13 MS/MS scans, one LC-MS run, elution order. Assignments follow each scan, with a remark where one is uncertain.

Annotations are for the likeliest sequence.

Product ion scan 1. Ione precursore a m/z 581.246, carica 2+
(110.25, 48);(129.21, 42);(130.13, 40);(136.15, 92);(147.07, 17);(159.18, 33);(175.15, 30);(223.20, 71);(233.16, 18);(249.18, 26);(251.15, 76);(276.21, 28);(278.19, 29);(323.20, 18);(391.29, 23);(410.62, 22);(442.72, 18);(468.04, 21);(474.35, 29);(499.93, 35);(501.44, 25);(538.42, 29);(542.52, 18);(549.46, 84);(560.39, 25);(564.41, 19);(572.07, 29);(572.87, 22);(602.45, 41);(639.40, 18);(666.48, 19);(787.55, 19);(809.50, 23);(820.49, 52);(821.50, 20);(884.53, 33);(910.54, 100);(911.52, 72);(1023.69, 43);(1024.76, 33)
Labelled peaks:
175.15: y1
278.19: y2 or b2
391.29: y3
442.72: y7^2 or b7^2
499.93: y8^2
538.42: y4
666.48: y5
884.53: y7
Best match: YNCDKM[+15.9949]ICR (high, 90%)
Protein's organism: Homo sapiens

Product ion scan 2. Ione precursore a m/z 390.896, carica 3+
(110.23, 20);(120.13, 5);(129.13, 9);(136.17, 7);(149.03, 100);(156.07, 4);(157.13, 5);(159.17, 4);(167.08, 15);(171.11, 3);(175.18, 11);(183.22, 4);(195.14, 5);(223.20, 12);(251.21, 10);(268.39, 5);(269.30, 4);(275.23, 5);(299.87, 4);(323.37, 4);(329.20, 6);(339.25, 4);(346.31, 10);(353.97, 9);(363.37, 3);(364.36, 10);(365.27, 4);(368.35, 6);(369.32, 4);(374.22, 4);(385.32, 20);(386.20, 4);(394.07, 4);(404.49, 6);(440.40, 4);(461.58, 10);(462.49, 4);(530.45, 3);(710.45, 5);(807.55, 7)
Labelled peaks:
110.23: H immonium
157.13: y1-18
175.18: y1
223.20: a2
251.21: b2
346.31: b3-18
364.36: b3
368.35: y3-17
385.32: y3
386.20: y3 isotope
404.49: y7^2
710.45: y6
807.55: y7
Best match: HLIPTSHPIR (moderate, 75%)

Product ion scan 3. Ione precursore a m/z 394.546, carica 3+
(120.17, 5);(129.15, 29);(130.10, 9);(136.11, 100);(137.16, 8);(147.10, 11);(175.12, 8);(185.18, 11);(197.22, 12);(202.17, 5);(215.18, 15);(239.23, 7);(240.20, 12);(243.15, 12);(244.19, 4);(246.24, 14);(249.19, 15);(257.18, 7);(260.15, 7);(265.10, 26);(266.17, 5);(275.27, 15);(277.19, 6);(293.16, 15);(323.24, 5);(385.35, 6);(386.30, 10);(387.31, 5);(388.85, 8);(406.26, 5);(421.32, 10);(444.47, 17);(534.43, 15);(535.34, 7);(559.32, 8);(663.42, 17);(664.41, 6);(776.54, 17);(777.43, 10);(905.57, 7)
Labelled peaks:
129.15: y1-18
136.11: Y immonium
147.10: y1
202.17: y3^2
249.19: a2
257.18: y2-18
275.27: y2
277.19: b2
323.24: y5-18^2
385.35: y3-18
386.30: y3-17
406.26: b3
444.47: y7-18^2
534.43: y4
535.34: y4 isotope
663.42: y5
664.41: y5 isotope
776.54: y6
777.43: y6 isotope
905.57: y7
Best match: LYELEMQKK (high, 90%)
Mods: none

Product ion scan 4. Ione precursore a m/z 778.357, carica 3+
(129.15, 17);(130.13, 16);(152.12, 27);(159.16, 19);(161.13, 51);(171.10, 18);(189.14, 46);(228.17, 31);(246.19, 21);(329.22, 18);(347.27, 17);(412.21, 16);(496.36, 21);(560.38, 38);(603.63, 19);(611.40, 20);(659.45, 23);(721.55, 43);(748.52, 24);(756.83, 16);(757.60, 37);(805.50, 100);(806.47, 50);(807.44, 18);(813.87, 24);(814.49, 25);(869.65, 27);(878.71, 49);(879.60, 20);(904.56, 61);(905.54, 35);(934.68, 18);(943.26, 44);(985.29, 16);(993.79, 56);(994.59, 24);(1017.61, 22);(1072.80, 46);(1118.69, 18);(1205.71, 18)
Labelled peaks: nothing assigned
Best match: unassigned

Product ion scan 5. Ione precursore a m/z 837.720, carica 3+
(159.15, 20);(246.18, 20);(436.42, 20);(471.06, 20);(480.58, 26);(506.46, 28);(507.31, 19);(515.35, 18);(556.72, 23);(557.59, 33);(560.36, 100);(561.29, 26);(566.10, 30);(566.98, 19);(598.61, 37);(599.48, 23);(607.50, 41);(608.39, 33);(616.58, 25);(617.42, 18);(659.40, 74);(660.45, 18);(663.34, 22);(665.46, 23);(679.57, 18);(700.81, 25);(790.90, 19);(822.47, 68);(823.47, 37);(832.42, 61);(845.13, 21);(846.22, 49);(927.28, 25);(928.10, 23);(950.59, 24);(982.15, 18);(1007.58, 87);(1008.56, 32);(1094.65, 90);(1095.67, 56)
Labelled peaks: nothing assigned
Best match: no confident match

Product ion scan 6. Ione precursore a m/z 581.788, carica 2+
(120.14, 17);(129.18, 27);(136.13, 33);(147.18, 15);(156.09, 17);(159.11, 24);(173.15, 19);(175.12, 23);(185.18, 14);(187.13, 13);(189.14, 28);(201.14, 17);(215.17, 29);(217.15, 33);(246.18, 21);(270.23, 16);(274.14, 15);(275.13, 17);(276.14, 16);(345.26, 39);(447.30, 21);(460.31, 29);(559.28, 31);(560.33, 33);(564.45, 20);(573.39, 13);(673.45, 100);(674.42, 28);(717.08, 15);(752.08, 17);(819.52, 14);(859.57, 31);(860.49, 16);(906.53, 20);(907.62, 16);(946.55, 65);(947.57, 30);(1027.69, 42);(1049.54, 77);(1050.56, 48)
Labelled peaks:
159.11: W immonium
175.12: y1
189.14: a2
217.15: b2
270.23: y2-18
345.26: y3
460.31: y4
559.28: y5
673.45: y6
674.42: y6 isotope
859.57: y7
860.49: y7 isotope
946.55: y8
947.57: y8 isotope
1049.54: y9
1050.56: y9 isotope
Best match: ICSWNVDGLR (high, 90%)
Protein's organism: Homo sapiens

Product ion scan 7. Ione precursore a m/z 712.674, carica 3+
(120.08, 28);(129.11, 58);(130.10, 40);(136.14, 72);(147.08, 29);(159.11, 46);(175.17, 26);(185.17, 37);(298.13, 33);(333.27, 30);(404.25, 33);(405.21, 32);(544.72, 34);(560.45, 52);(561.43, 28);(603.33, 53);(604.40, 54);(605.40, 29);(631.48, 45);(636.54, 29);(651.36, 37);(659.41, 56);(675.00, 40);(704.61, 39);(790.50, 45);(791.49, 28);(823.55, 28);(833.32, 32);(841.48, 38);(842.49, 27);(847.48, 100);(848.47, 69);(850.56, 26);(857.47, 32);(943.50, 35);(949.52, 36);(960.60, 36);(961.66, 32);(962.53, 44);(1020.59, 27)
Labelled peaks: nothing assigned
Best match: unassigned

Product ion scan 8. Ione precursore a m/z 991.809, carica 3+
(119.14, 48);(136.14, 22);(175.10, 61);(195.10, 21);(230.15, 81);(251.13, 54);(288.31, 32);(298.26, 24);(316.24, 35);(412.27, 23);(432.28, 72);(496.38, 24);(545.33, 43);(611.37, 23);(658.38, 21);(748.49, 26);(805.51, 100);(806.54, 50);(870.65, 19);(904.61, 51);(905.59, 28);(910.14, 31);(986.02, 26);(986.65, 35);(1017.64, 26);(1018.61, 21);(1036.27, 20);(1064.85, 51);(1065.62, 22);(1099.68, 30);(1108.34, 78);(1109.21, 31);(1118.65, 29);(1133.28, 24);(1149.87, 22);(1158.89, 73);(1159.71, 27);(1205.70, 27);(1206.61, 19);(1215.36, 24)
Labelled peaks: nothing assigned
Best match: no reliable match

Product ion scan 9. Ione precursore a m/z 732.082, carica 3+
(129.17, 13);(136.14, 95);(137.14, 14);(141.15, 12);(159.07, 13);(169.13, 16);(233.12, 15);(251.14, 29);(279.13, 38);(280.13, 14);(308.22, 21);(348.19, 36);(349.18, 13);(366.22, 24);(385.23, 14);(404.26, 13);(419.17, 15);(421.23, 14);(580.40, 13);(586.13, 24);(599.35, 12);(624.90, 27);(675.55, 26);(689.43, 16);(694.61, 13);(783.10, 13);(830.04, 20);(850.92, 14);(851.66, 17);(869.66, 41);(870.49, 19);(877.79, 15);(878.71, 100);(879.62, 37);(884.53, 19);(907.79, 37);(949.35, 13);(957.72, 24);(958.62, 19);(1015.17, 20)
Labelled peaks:
129.17: y1-18
586.13: y10^2
599.35: y5
694.61: y19^3
850.92: y15^2
907.79: y16^2
Best match: IGPILDNSTLQSEVKPILEK (low, 60%)

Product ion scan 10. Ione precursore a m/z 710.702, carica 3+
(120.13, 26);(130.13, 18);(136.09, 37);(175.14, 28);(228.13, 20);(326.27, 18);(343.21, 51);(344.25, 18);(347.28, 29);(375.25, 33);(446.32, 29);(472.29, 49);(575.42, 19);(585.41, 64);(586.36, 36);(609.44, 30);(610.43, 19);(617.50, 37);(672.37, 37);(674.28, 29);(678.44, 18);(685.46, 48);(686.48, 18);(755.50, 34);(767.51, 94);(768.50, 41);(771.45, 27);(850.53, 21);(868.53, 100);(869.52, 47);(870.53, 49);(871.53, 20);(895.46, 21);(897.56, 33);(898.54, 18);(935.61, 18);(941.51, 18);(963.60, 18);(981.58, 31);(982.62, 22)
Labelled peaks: nothing assigned
Best match: unidentified

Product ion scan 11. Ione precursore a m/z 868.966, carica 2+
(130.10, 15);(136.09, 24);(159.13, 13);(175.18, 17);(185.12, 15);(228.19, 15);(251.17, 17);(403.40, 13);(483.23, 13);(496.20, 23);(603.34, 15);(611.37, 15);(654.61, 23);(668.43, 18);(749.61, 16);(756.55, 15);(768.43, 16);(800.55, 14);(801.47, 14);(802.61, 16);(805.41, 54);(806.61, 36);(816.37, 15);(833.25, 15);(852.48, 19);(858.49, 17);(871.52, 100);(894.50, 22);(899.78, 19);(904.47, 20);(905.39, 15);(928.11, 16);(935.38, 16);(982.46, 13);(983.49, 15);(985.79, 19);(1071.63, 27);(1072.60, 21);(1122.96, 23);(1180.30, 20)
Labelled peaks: nothing assigned
Best match: no peptide assigned

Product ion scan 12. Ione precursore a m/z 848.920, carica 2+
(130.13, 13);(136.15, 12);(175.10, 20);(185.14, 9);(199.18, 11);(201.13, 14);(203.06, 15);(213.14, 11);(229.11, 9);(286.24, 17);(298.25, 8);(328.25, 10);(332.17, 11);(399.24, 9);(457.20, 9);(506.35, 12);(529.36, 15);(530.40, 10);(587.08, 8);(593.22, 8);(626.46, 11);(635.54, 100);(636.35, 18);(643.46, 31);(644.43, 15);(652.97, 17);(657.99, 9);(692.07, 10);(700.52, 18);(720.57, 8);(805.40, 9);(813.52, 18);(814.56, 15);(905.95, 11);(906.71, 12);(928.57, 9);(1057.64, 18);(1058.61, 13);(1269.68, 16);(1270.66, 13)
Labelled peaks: nothing assigned
Best match: not identified

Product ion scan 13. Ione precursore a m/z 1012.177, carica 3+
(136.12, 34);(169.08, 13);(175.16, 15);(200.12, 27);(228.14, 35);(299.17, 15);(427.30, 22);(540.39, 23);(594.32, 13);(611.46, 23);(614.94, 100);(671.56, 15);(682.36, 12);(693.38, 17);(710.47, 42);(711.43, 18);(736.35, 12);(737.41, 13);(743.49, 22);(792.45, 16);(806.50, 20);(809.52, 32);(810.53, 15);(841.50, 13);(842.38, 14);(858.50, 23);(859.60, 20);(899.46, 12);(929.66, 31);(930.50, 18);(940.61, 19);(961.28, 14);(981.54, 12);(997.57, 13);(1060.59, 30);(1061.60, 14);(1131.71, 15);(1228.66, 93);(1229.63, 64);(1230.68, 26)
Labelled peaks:
136.12: Y immonium
175.16: y1
200.12: a2
228.14: b2
299.17: b3
427.30: b4
540.39: b5
594.32: b6-17 or b12^2
611.46: b6
614.94: y11^2
693.38: b7-17
710.47: b7
711.43: b7 isotope
737.41: b16^2
743.49: y6
792.45: b8-17
809.52: b8
810.53: b8 isotope
841.50: y7-17
858.50: y7
929.66: y8
930.50: y8 isotope
940.61: b9
997.57: b10
1060.59: y9
1061.60: y9 isotope
1131.71: y10
1228.66: y11
1229.63: y11 isotope
Best match: NIAQIAVVMGSCTAGGAYVPAMADENIIVR (high, 90%)
Protein's organism: Homo sapiens

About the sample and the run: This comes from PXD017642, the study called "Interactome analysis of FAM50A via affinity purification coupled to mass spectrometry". This sample is of Homo sapiens origin. Sample conditions: strain: HEK-293T/17; material: cells, whole-cell extract; extract: streptavidin affinity purification, on-bead tryptic digest. The peptides result from digestion with trypsin. Note that the data were acquired on Orbitrap Fusion with HCD fragmentation. The fragment scans are low resolution (about ±0.5 m/z).